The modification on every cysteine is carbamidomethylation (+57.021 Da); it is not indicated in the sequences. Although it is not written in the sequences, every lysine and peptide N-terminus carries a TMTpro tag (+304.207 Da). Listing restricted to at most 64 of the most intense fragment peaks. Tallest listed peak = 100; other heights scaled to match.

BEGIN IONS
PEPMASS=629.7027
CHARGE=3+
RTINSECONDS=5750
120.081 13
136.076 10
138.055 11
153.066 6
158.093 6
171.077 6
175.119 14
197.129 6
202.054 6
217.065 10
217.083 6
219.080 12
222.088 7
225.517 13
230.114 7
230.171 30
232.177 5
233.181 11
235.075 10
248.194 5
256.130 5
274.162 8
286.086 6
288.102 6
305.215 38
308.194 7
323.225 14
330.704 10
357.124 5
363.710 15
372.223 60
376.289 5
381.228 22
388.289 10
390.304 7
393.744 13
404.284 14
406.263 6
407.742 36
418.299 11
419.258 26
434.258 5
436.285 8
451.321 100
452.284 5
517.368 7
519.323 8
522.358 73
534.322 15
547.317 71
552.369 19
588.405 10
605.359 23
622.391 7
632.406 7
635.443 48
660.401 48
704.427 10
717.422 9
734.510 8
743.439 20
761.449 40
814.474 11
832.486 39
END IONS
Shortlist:
#1 NQLTAM(+15.99)SSVLAK, 0.99
Monoisotopic mass: 1886.0792 Da
Matched intensity: 51%
Cleavages seen: 9 of 11
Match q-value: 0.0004
Organism: Rattus norvegicus
Labelled peaks: 217.065: int M(+15.99)S-H2O, 219.080: int AM(+15.99), 235.075: int M(+15.99)S, 305.215: cleaved tag, 419.258: b1, 451.321: y1, 519.323: a2, 522.358: y2, 547.317: b2, 632.406: a3, 635.443: y3, 660.401: b3, 734.510: y4, 743.439: b4-H2O, 761.449: b4, 814.474: b5-H2O, 832.486: b5

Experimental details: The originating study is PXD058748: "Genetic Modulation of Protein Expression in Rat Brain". Sample: Rattus norvegicus. The sample: material: whole brain. Digestion was done with trypsin. MS/MS on Orbitrap Fusion, fragmentation by HCD.